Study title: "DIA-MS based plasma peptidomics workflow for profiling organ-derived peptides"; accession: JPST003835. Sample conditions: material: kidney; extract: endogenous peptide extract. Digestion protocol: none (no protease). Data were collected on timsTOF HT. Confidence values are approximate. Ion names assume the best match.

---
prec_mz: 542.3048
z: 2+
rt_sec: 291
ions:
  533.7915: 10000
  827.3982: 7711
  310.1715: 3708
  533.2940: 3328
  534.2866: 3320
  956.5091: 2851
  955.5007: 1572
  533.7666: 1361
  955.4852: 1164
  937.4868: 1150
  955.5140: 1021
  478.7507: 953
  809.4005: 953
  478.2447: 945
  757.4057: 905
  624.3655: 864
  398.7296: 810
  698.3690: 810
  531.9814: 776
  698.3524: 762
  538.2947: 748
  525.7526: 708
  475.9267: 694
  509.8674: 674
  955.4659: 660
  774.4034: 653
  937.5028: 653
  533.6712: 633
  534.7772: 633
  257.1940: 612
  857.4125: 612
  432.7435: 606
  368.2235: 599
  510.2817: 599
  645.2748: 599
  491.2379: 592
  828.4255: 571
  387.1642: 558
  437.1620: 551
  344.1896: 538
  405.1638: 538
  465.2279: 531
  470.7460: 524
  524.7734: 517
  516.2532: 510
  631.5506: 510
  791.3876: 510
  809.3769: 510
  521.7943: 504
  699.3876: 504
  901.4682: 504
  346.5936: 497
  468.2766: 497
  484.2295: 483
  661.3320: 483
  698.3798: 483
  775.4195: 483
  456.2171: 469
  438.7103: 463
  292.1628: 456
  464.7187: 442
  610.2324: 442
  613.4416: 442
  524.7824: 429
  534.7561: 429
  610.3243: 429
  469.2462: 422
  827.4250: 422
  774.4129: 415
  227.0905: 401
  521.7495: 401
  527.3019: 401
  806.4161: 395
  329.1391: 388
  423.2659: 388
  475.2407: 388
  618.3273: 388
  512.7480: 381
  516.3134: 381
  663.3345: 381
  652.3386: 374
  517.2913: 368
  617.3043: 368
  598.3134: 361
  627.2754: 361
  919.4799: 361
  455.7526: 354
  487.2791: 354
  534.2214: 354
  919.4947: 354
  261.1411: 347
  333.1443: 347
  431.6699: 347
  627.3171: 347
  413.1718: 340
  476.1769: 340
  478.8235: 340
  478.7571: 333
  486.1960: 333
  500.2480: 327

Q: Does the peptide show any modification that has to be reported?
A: Negative.

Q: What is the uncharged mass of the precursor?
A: 1082.595 Da; that is (m/z − 1.00728) times 2.

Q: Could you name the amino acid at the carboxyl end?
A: Lysine [K].

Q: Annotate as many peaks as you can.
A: parent-NH3 2+ 533.7915, y2 310.1715, parent-H2O 2+ 533.2940, y8 955.5140, y7-H2O 809.4005, b7-NH3 757.4057, y6 698.3690, b8 937.5028, b2 257.1940, b3-H2O 368.2235, y2-H2O 292.1628, b8 2+ 469.2462, y7 827.4250, y3 423.2659, b4 487.2791, b8-H2O 919.4947

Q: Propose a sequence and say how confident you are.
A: {"KKETSSLYK": 0.99}

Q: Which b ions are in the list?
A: b2, b4 and b8.

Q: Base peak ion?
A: m/z 533.7915 is assigned as parent-NH3 2+, that is, the whole peptide after loss of ammonia.